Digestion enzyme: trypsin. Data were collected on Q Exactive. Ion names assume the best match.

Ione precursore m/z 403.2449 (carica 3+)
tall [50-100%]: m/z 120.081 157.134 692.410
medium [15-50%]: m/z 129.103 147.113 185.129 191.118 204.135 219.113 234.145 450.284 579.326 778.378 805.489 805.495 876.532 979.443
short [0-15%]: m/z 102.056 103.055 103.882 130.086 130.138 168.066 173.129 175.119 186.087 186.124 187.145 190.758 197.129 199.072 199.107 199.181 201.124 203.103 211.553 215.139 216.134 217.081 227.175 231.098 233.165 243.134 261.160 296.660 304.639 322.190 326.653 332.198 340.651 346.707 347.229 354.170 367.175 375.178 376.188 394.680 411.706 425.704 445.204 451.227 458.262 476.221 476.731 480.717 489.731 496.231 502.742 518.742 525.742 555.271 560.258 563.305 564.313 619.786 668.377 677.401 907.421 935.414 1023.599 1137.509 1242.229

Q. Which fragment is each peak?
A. Imm-E (102.056), Imm-F (120.081), y1-H2O (129.103), y1-NH3 (130.086), y1 (147.113), a2 (157.134), b2 (185.129), int. FA-CO (191.118), int. IL-CO (199.181), int. LE-CO (215.139), int. FA (219.113), int. IL (227.175), int. LF-CO (233.165), int. LE (243.134), int. LF (261.160), b3 (332.198), y5^2+ (346.707), y3 (450.284), y4 (579.326), y5 (692.410), y6 (805.495), y7 (876.532), y8 (1023.599)

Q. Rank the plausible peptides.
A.
1) ALFAILEFRK	99%

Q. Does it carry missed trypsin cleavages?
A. 1, C-terminal to R9.

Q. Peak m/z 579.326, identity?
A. m/z 579.326, ion y4, the last 4 residues (EFRK), charge 1+.

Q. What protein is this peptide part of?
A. Uncharacterized HTH-type transcriptional regulator YhgD (yhgD, P32398), residues 84 to 93.

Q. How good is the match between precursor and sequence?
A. The calculated m/z is 403.2448, so the error is +0.3 ppm.